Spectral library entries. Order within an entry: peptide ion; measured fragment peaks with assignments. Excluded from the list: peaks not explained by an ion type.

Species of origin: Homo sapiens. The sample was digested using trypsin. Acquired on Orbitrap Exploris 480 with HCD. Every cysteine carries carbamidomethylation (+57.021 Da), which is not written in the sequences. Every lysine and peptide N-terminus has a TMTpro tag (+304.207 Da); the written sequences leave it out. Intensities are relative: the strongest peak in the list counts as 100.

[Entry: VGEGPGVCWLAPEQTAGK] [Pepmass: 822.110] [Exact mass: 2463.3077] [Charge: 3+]
ProductMz	INTENSITY %	Annotation
155.081	7.4	GP internal
159.092	100.0	W immonium
169.097	7.2	AP internal
199.108	19.7	PE-CO internal
212.103	8.4	GPG internal
227.103	30.9	PE internal
305.214	22.0	intact tag
319.122	15.4	CW-CO internal
347.117	15.3	CW internal
355.161	24.6	PEQ internal
404.283	29.8	b1
451.320	54.6	y1
460.202	8.2	CWL internal
461.304	8.1	b2
508.341	82.9	y2
517.794	7.5	y7(2+)
579.378	52.7	y3
590.347	31.7	b3
629.355	9.6	b4-H2O
647.368	45.8	b4
680.426	37.7	y4
791.458	7.5	y5-NH3
801.443	57.5	b6
808.484	10.3	y5
872.516	18.3	a7
900.511	62.7	b7
909.479	15.3	y14(2+)
1032.547	9.4	a8
1034.582	48.9	y7
1060.542	49.1	b8
1105.617	9.1	y8
1218.621	8.9	a9
1246.621	9.3	b9
1359.709	8.8	b10
Posterior probability: 0.99